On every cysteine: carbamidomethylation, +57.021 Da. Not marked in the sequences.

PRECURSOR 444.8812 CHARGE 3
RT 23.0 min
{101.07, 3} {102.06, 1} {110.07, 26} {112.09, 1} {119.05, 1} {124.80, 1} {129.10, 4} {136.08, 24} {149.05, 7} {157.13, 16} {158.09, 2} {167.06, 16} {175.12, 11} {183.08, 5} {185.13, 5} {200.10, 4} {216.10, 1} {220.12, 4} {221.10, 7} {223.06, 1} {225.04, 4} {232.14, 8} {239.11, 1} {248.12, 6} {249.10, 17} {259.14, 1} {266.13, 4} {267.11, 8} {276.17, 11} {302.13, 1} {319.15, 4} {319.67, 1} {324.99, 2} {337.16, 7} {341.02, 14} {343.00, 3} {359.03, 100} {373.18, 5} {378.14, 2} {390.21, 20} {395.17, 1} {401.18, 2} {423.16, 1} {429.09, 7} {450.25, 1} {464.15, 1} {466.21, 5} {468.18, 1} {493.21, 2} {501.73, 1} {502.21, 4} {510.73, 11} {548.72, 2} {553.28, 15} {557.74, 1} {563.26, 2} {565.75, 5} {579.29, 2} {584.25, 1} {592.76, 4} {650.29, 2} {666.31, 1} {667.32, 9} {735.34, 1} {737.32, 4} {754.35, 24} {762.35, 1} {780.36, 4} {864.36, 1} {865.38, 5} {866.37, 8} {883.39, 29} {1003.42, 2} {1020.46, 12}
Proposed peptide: LAQHESNYNTR
P(correct): 0.99
Other candidates: none
Modified residues: none
Error: -0.0 ppm
Intensity explained: 59%
Bonds covered: 9 of 10
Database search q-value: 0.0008
Measured neutral mass: 1331.622 Da
Residues the ladder does not order: L1-A2
Peak annotations:
883.39 y7+
110.07 immonium H
136.08 immonium Y
754.35 y6+
390.21 y3+
249.10 internal HE-H2O
157.13 a2+
553.28 y4+
1020.46 y8+
175.12 y1+
510.73 y8++
276.17 y2+
667.32 y5+
866.37 y7-NH3+
267.11 internal HE
337.16 internal AQH
185.13 b2+
373.18 y3-NH3+
865.38 y7-H2O+
466.21 internal AQHE
565.75 y9-H2O++
200.10 internal AQ
780.36 b7+
737.32 y6-NH3+
266.13 internal QH
502.21 y8-NH3++
101.07 immonium Q
1003.42 y8-NH3+
650.29 y5-NH3+
579.29 b5+
158.09 y1-NH3+
395.17 internal QHE
468.18 internal HESN
112.09 immonium R-NH3
216.10 internal NT
666.31 b6+
102.06 immonium E
259.14 y2-NH3+
762.35 b7-H2O+
450.25 b4+
501.73 y8-H2O++
239.11 internal HE-CO

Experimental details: For digestion, trypsin was used. Tandem mass spectra were obtained on Q Exactive Plus.